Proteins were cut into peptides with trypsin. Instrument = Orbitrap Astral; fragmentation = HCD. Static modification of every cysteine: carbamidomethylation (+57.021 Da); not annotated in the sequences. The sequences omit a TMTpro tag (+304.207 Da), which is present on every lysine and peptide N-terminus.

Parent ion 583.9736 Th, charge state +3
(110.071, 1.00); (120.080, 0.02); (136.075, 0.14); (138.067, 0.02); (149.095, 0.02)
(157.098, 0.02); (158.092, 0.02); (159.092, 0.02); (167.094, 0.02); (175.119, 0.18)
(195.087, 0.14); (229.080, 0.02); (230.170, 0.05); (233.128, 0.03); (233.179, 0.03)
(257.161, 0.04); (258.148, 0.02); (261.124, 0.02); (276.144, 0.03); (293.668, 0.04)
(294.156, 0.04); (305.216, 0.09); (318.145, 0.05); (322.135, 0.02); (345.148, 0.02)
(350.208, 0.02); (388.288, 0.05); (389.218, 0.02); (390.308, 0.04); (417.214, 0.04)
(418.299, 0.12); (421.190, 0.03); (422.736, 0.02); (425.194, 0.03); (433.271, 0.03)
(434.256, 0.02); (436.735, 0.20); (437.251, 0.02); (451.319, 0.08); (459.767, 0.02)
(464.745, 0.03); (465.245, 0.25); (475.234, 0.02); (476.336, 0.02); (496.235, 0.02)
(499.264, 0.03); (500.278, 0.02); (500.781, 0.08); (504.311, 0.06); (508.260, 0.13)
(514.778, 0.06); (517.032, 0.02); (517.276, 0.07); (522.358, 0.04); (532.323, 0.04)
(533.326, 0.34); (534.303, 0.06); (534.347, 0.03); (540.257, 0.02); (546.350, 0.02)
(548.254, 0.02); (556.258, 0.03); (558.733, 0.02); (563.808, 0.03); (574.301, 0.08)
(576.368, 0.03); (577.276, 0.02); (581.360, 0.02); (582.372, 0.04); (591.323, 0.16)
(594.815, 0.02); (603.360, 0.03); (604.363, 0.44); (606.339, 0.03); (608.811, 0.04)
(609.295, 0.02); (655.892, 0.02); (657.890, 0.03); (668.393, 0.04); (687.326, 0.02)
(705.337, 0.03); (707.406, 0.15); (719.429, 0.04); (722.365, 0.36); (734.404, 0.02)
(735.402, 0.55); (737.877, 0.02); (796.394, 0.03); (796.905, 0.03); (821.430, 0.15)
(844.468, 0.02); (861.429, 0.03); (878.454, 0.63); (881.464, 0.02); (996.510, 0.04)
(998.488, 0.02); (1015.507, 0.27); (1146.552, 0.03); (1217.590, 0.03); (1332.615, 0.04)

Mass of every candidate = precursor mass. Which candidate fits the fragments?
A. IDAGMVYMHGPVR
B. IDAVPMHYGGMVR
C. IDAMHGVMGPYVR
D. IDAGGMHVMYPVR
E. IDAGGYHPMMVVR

It is C, IDAMHGVMGPYVR.

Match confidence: firm
Annotation:
110.071,immonium H
136.075,immonium Y
157.098,int. GV
158.092,y1-NH3
167.094,int. HG-CO
175.119,y1
195.087,int. HG
233.128,int. PY-CO
257.161,y2-NH3
261.124,int. PY
294.156,int. HGV
305.216,whole tag
318.145,int. GPY
390.308,a1
417.214,int. GPYV
418.299,b1
425.194,int. MHGV
436.735,b5^2
437.251,y3
465.245,b6^2
508.260,y9^2
514.778,b7^2
517.276,y4-NH3
533.326,b2
534.303,y4
574.301,y5-NH3
576.368,a3
591.323,y5
604.363,b3
608.811,b9^2
609.295,y11^2
705.337,y6-NH3
707.406,a4
722.365,y6
735.402,b4
821.430,y7
861.429,y8-NH3
878.454,y8
998.488,y9-NH3
1015.507,y9
1146.552,y10
1217.590,y11
1332.615,y12